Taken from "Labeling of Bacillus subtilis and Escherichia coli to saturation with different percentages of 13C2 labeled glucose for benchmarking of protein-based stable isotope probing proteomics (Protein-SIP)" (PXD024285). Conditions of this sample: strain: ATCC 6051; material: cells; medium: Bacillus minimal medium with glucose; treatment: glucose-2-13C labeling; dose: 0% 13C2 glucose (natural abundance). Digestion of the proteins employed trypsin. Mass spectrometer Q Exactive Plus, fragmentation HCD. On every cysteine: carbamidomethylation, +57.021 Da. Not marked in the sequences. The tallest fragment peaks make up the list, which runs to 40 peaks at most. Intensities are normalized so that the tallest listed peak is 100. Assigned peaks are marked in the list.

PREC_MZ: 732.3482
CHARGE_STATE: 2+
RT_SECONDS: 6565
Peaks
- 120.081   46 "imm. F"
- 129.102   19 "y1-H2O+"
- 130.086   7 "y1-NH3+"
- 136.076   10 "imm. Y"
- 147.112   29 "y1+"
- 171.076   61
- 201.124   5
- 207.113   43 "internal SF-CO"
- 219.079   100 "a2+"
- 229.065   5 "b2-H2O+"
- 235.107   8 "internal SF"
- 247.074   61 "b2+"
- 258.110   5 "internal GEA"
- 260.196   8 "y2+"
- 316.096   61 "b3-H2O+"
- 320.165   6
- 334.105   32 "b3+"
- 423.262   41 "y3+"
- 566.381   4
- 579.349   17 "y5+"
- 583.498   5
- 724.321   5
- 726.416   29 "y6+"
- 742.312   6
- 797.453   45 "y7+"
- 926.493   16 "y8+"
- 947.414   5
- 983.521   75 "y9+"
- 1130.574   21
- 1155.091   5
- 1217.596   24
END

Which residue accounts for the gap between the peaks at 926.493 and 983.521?
Difference 57.028, in line with glycine (G) (residue mass 57.021).

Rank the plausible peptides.
DMSFGEAFGVYIK (prob. 0.99)

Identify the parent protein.
Thiol peroxidase (tpx, P80864, Bacillus subtilis), residues 110 to 122.